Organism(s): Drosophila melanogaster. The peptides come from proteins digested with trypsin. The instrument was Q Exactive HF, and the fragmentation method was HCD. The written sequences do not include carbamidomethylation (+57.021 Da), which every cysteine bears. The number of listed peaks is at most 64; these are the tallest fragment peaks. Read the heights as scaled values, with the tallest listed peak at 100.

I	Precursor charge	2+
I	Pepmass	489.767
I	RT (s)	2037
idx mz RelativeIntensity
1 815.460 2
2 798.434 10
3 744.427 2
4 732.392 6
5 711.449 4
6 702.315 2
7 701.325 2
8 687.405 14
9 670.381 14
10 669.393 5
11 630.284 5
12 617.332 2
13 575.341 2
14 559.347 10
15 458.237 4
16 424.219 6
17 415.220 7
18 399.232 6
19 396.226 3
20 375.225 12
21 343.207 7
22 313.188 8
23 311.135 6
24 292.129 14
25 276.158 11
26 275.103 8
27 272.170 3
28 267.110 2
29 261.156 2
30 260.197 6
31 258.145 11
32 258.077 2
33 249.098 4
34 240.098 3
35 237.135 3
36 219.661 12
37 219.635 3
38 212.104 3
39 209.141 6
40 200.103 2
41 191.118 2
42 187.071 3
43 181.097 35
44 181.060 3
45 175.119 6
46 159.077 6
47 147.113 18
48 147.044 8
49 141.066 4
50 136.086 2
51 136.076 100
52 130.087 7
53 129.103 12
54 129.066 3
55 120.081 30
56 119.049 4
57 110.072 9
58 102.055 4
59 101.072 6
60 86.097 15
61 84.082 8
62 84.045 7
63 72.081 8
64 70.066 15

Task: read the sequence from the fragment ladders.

A precursor at m/z 489.767 with charge 2+ means a neutral mass of 977.519 Da.

y series, read from the C-terminus, beginning at water plus a proton (19.018):
y1 147.113: +128.095 = K
y2 276.158: +129.045 = E
y3 375.225: +99.067 = V
y5 559.347: +184.122 = perhaps A + L/I (order unknown)
y6 687.405: +128.058 = Q
y7 815.460: +128.055 = Q
Intact peptide (MH+) less the final y ion: 163.07 = Y

The steps fix YQQ[184.122 Da]VEK, where a mass stands for residues that they leave open.

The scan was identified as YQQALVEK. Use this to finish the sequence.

184.122 = AL (calculated 184.121)
The peptide's calculated mass is 977.518 Da.

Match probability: 0.99
Peaks accounted for: 72.081 = immonium V, 84.045 = immonium E-H2O, 84.082 = immonium K-NH3, 86.097 = immonium L/I, 101.072 = immonium Q, 102.055 = immonium E, 129.103 = y1-H2O, 130.087 = y1-NH3, 136.076 = immonium Y, 147.113 = y1, 200.103 = int(QA), 258.145 = y2-H2O, 275.103 = b2-NH3, 276.158 = y2, 292.129 = b2, 313.188 = int(QAL), 375.225 = y3, 399.232 = y7-H2O^2+, 559.347 = y5, 669.393 = y6-H2O, 670.381 = y6-NH3, 687.405 = y6, 798.434 = y7-NH3, 815.460 = y7